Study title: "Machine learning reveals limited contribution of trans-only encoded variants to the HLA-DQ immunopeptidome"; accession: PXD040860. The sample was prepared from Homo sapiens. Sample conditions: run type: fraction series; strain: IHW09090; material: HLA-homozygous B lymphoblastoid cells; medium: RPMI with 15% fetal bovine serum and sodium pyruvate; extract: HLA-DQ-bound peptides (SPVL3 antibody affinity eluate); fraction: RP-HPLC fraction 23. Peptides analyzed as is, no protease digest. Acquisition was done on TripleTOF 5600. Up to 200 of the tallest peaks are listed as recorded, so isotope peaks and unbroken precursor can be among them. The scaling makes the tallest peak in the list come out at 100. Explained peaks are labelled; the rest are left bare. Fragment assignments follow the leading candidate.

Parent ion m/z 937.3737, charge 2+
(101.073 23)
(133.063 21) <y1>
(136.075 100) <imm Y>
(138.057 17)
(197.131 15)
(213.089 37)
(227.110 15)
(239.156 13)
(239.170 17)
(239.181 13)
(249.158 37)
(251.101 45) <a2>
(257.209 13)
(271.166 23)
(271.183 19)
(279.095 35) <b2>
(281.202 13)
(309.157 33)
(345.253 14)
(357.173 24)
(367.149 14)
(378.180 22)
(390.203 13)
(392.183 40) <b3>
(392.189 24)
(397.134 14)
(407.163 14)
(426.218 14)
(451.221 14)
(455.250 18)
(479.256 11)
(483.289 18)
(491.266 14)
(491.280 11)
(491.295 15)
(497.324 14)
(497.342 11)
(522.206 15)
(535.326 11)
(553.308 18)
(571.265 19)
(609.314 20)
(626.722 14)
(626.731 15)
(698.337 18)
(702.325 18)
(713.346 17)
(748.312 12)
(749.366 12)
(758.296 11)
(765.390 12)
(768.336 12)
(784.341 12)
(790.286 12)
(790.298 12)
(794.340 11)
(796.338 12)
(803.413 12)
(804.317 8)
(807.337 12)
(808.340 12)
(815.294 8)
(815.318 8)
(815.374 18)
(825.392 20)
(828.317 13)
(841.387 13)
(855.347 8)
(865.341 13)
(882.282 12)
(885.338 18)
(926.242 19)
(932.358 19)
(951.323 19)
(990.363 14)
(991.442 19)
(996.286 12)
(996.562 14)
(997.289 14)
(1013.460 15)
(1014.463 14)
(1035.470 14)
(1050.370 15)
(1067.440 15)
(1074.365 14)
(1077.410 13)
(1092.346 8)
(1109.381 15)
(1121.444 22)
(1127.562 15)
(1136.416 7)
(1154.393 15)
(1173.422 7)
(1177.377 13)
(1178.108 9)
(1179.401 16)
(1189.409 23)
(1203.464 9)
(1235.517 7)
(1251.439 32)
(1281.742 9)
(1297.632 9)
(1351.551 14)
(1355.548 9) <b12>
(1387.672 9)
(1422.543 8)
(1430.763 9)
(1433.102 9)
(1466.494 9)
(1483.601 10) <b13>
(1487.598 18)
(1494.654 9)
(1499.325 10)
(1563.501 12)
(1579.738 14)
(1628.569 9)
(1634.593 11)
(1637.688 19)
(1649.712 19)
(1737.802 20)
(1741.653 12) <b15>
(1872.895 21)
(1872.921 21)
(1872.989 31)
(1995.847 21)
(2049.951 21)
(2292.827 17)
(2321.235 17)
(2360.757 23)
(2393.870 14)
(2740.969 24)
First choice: YDIIDSSDEMDAQEEN
Reliability: 60%